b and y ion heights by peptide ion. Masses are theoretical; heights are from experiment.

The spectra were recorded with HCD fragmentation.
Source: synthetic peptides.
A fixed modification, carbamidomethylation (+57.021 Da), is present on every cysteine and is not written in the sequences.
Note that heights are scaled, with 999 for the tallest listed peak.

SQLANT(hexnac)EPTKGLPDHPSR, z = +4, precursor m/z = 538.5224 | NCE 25
<peaks>
(216.0979, 999) b2
(329.1819, 220) b3
(354.6748, 150) y6++
(359.2037, 60) y3
(400.2191, 80) b4
(496.2627, 160) y4
(584.6235, 80) y14+++
(602.8253, 230) y11++
(608.3025, 200) y15+++
(645.9972, 350) y16+++
(667.3466, 80) y12++
(708.3423, 220) y6
(876.4316, 30) y14++
</peaks>

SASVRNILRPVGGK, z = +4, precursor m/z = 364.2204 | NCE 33
<peaks>
(131.0815, 999) y3++
(147.1128, 210) y1
(159.0764, 210) b2
(204.1343, 100) y2
(229.1421, 20) y5++
(261.1557, 150) y3
(307.1927, 60) y6++
(360.2242, 40) y4
(363.7347, 60) y7++
(403.5911, 40) y11+++
(432.6017, 390) y12+++
(456.2808, 160) y13+++
(457.2769, 140) y5
(477.2982, 30) y9++
(555.3488, 20) y10++
(597.3593, 110) b11++
(604.8829, 20) y11++
(613.3780, 50) y6
(648.3989, 40) y12++
(726.4621, 50) y7
(839.5461, 20) y8
(953.5891, 10) y9
</peaks>

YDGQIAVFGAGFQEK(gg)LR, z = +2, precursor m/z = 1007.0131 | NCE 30
<peaks>
(175.1190, 80) y1
(279.0975, 180) b2
(288.2030, 40) y2
(336.1190, 50) b3
(464.1776, 380) b4
(530.3409, 70) y3
(577.2617, 110) b5
(633.8331, 20) y10++
(648.2988, 140) b6
(659.3835, 50) y4
(747.3672, 80) b7
(787.4421, 70) y5
(894.4356, 30) b8
(934.5105, 60) y6
(991.5320, 380) y7
(1062.5691, 160) y8
(1119.5906, 739) y9
(1266.6589, 999) y10
(1365.7274, 400) y11
(1436.7645, 549) y12
(1549.8485, 110) y13
</peaks>

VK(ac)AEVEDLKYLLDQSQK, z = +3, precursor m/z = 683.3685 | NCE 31
<peaks>
(147.1128, 110) y1
(171.1128, 20) b3++
(270.1812, 779) b2
(275.1714, 70) y2
(341.2183, 200) b3
(362.2034, 180) y3
(470.2609, 180) b4
(490.2620, 270) y4
(561.8113, 100) y9++
(569.3293, 70) b5
(605.2889, 280) y5
(609.3243, 50) b10++
(618.3533, 150) y10++
(675.8668, 60) y11++
(698.3719, 40) b6
(718.3730, 390) y6
(740.3881, 120) y12++
(789.9223, 150) y13++
(813.3989, 90) b7
(831.4570, 410) y7
(854.4436, 210) y14++
(889.9622, 999) y15++
(926.4829, 40) b8
(975.0150, 270) y16++
(994.5204, 749) y8
(1122.6154, 210) y9
(1235.6995, 100) y10
(1350.7263, 70) y11
(1479.7689, 70) y12
(1578.8374, 30) y13
</peaks>

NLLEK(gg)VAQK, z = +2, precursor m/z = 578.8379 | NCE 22
<peaks>
(147.1128, 340) y1
(228.1343, 450) b2
(275.1714, 170) y2
(341.2183, 320) b3
(346.2085, 290) y3
(445.2769, 130) y4
(465.2744, 350) y7++
(470.2609, 130) b4
(521.8164, 310) y8++
(687.4148, 210) y5
(712.3988, 80) b5
(811.4672, 200) b6
(816.4574, 749) y6
(882.5043, 210) b7
(929.5414, 999) y7
(1010.5629, 270) b8
</peaks>

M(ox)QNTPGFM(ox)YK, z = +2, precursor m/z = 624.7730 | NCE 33
<peaks>
(147.1128, 170) y1
(276.1013, 330) b2
(310.1761, 170) y2
(379.6807, 100) y6++
(390.1442, 170) b3
(457.2115, 160) y3
(491.1919, 90) b4
(604.2800, 70) y4
(661.3014, 160) y5
(758.3542, 999) y6
(859.4019, 210) y7
(973.4448, 190) y8
</peaks>

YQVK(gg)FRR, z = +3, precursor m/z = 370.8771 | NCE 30
<peaks>
(175.1190, 140) y1
(239.6479, 10) y3++
(292.1292, 70) b2
(360.7168, 150) y4++
(410.2510, 999) y5++
(474.2803, 919) y6++
(478.2885, 20) y3
(720.4264, 10) y4
</peaks>